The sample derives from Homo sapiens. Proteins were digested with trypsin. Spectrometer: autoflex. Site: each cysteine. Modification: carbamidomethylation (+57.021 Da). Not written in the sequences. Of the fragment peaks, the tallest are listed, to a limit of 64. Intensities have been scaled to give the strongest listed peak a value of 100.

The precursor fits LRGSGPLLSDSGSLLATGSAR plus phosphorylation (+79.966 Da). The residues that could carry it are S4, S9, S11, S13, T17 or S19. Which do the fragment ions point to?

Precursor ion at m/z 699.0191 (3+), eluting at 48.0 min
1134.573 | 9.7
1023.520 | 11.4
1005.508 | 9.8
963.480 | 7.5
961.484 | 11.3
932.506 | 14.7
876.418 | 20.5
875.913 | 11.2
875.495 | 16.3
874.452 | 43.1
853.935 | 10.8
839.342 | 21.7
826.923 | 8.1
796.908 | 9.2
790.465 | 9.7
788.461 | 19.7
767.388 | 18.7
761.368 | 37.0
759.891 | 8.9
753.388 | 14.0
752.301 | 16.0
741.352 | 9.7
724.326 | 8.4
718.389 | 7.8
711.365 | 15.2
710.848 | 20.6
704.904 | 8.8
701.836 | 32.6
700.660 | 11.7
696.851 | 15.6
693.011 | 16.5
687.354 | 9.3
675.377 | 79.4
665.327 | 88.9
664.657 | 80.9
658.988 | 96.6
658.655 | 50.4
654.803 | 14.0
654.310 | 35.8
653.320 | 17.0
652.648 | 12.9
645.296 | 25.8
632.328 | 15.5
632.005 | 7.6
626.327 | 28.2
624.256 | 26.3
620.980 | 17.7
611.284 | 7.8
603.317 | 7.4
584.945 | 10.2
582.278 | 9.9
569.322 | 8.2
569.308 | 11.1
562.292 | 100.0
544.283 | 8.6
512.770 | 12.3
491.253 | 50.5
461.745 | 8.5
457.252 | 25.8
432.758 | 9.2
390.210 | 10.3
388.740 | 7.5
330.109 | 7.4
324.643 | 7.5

Supporting ion data: b6^2+ at 324.643, b7 at 761.368 and b8 at 874.452. Fit: S4, not S9. S4 fits b7 at 761.368, b8 at 874.452 and b9 at 961.484; the alternative, S11, fails to. For b7 at 761.368, b8 at 874.452 and y9 at 875.495, S4 gives a match and placement on S13 gives none. S4 bears the modification, and the peptide is LRGS[+79.9663]GPLLSDSGSLLATGSAR.

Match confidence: 0.99
Identified fragments: y4 (390.21); y5 (491.25); y6 (562.29); y7 (675.38); y8 (788.46); y9 (875.50); y10 (932.51); y12 (1134.57); b6^2+ (324.64); b7 (761.37); b8 (874.45); b9 (961.48); b11^2+ (582.28); b13^2+ (654.31); b14^2+ (710.85); b15^2+ (767.39); y6-H2O (544.28); y18-H2O^2+ (875.91); y18-NH3^2+ (876.42); b8-H3PO4^2+ (388.74); b13-H2O^2+ (645.30); b14-H2O^2+ (701.84); b15-H3PO4^2+ (718.39); precursor-H2O^3+ (693.01)